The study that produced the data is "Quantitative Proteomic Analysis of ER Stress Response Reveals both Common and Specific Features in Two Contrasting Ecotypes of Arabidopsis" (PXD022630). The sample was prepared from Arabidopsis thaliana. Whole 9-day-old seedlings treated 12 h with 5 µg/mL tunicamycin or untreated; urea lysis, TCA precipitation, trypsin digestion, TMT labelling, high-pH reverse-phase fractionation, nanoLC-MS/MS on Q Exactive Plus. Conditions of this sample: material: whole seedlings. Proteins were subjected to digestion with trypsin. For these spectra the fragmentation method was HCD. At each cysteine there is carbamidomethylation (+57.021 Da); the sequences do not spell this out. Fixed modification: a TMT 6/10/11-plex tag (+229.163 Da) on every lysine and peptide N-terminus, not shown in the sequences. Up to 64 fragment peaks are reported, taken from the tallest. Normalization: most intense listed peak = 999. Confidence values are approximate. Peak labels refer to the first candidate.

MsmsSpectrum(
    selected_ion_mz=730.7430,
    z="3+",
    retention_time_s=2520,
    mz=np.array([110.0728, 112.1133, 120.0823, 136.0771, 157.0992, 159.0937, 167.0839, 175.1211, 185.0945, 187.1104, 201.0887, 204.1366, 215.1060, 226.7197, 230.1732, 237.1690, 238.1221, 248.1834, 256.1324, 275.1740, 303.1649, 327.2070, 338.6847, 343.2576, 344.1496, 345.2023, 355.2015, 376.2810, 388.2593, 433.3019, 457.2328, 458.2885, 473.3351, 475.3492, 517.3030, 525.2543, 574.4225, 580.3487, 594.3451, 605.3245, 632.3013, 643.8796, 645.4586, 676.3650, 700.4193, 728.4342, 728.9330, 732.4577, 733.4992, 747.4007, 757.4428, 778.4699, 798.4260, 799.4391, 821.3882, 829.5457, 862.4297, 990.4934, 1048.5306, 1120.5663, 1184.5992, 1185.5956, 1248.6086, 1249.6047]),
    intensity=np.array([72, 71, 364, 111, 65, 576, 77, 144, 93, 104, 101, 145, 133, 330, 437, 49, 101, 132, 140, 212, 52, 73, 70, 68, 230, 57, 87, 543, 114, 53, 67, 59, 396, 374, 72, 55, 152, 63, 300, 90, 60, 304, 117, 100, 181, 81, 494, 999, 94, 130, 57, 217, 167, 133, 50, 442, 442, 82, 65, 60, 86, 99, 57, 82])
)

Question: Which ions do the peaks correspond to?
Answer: 376.28 (y1), 475.35 (y2), 574.42 (y3), 645.46 (y4), 829.55 (y6), 345.20 (b1), 458.29 (b2), 605.32 (b3), 676.37 (b4), 747.40 (b5), 862.43 (b6), 798.43 (b6-CH4SO), 1184.60 (b9-CH4SO), 238.12 (int PSA-H2O), 256.13 (int PSA), 355.20 (int PSAV), 159.09 (immonium W), 230.17 (cleaved tag), 799.44 (b6-CH4SO 13C), 1185.60 (b9-CH4SO 13C)

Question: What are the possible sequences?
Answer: DLM[+15.9949]AADWAELPSAVVK (99%)

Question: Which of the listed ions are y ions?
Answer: y1, y2, y3, y4 and y6.

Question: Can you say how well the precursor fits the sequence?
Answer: The mass error is +12.0 ppm, as the calculated m/z is 730.7342.

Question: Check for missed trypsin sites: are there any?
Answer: It has none.

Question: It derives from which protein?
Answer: Succinate dehydrogenase subunit 5, mitochondrial (SDH5, Q9SX77), residues 110 to 125; it is shared, with other genes numbering 3.